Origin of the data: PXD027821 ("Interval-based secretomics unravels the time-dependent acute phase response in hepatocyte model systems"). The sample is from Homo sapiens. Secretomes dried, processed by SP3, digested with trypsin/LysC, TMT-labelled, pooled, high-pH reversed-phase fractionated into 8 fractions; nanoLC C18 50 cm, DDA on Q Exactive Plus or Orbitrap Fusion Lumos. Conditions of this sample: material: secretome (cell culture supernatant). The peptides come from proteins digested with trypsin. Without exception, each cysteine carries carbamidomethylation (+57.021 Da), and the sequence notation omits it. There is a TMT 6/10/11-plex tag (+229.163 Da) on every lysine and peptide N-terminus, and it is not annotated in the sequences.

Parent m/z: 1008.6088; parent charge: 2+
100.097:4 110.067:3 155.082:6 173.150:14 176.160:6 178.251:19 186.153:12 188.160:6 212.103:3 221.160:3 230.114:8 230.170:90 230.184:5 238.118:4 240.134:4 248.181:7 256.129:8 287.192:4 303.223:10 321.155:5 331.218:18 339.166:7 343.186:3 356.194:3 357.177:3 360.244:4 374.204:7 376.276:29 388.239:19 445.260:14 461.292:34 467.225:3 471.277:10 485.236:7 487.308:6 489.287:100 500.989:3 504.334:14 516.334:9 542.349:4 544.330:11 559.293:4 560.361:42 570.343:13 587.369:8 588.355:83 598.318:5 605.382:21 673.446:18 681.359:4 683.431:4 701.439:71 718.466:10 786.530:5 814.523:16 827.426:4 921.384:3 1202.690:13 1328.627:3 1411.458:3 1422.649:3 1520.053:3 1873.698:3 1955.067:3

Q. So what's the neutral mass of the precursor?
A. From (m/z − 1.00728) × 2 we get 2015.203 Da.

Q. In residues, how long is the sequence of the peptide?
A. 15 amino acid residues.

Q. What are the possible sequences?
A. TGTVLIPGTTQLTQK
Assignment confidence: 99%

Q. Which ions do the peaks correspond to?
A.
  155.082 internal-PG
  212.103 internal-TQ-H2O
  230.114 internal-TQ
  230.170 intact tag
  238.118 internal-PGT-H2O
  256.129 internal-PGT
  303.223 a(1)
  331.218 b(1)
  357.177 internal-PGTT
  360.244 a(2)
  376.276 y(1)
  388.239 b(2)
  461.292 a(3)
  471.277 b(3)-H2O
  485.236 internal-PGTTQ
  487.308 y(2)-NH3
  489.287 b(3)
  504.334 y(2)
  560.361 a(4)
  570.343 b(4)-H2O
  587.369 y(3)-H2O
  588.355 b(4)
  598.318 internal-PGTTQL
  605.382 y(3)
  673.446 a(5)
  683.431 b(5)-H2O
  701.439 b(5)
  718.466 y(4)
  786.530 a(6)
  814.523 b(6)
  1202.690 y(9)

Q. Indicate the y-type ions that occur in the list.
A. y1, y2, y3, y4 and y9.

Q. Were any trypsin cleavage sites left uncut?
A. The peptide contains none.

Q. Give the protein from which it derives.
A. Acyl-coenzyme A synthetase ACSM3, mitochondrial (ACSM3, Q53FZ2), residues 143 to 157.

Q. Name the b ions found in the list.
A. b1, b2, b3, b4, b5 and b6.